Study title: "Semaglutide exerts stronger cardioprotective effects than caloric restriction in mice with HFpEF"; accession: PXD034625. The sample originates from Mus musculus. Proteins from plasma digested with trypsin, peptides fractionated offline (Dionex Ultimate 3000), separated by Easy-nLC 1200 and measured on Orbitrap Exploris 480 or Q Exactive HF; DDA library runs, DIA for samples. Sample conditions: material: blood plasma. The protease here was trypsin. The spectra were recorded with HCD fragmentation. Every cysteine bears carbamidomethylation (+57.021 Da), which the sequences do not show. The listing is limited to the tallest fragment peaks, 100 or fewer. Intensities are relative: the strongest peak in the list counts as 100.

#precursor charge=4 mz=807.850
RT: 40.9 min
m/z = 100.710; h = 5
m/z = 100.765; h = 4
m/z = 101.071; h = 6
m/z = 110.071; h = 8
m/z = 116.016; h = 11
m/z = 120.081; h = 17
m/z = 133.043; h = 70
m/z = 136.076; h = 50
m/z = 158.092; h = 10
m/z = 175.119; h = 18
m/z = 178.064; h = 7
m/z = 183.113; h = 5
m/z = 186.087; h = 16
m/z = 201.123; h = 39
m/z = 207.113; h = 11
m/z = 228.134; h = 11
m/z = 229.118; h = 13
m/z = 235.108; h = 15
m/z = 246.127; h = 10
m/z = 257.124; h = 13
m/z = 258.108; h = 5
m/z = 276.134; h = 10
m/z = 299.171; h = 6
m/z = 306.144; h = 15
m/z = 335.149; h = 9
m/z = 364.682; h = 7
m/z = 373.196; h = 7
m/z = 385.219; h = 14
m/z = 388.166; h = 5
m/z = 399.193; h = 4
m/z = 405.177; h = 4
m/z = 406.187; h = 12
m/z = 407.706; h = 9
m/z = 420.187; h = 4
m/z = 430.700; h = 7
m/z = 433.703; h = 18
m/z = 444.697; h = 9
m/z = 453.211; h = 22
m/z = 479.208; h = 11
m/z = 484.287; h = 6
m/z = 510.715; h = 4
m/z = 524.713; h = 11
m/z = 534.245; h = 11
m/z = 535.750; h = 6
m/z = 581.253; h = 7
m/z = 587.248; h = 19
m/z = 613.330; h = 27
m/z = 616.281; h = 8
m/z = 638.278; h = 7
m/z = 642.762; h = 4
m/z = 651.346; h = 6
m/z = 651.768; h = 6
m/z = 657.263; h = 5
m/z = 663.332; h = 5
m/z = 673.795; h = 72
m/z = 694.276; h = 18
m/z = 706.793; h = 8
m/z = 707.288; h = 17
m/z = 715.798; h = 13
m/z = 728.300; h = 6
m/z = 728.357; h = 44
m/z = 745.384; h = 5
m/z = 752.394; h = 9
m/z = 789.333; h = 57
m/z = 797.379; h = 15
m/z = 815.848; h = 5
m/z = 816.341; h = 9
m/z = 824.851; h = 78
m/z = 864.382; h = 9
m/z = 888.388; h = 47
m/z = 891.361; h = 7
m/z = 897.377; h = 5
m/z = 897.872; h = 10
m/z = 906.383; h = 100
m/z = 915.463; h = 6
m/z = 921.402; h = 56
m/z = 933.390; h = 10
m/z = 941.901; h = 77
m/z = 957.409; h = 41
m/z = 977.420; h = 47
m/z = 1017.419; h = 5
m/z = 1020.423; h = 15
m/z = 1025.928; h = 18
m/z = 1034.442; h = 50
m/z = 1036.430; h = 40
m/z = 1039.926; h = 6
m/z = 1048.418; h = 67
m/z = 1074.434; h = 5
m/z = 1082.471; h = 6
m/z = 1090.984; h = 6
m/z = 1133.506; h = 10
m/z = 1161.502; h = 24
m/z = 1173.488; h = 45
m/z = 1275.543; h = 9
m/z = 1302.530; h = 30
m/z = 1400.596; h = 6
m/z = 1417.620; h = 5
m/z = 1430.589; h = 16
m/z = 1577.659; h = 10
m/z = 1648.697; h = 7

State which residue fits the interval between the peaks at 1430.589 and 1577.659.
Difference 147.070, in line with phenylalanine (F) (residue mass 147.068).

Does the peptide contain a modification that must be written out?
No, none to report.

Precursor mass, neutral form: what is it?
From (m/z − 1.00728) × 4 we get 3227.371 Da.

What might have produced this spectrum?
DIRVEDCCLNAAYAFQEHDGGLCQACR
How sure: confident
Other contenders: none

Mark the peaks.
Imm-Q	101.071
Imm-H	110.071
Imm-F	120.081
Imm-C(cam)	133.043
Imm-Y	136.076
y1-NH3	158.092
y1	175.119
int. NA	186.087
a2	201.123
int. AY-CO	207.113
int. LN	228.134
b2	229.118
int. AY	235.108
int. NAA	257.124
int. QE	258.108
int. FQ	276.134
int. LNA	299.171
int. AAY	306.144
y2	335.149
b6++	364.682
b3	385.219
int. CLN	388.166
int. FQE	405.177
y3	406.187
int. NAAY	420.187
b7++	444.697
int. AYAF	453.211
b4	484.287
b8++	524.713
y4	534.245
b9++	581.253
y10++	587.248
b5	613.330
b10++	638.278
y11-H2O++	642.762
y11++	651.768
b11++	673.795
y5	694.276
y12-H2O++	706.793
y12-NH3++	707.288
y12++	715.798
b6	728.357
y13++	789.333
y14-H2O++	815.848
y14-NH3++	816.341
y14++	824.851
y7	864.382
b7	888.388
y15-H2O++	897.377
y15-NH3++	897.872
y15++	906.383
y8	921.402
y16-NH3++	933.390
y16++	941.901
y17++	977.420
a8	1020.423
y18-NH3++	1025.928
y18++	1034.442
y9	1036.430
b8	1048.418
y19-NH3++	1082.471
y19++	1090.984
a9	1133.506
b9	1161.502
y10	1173.488
b10	1275.543
y11	1302.530
b12-NH3	1400.596
b12	1417.620
y12	1430.589
y13	1577.659
y14	1648.697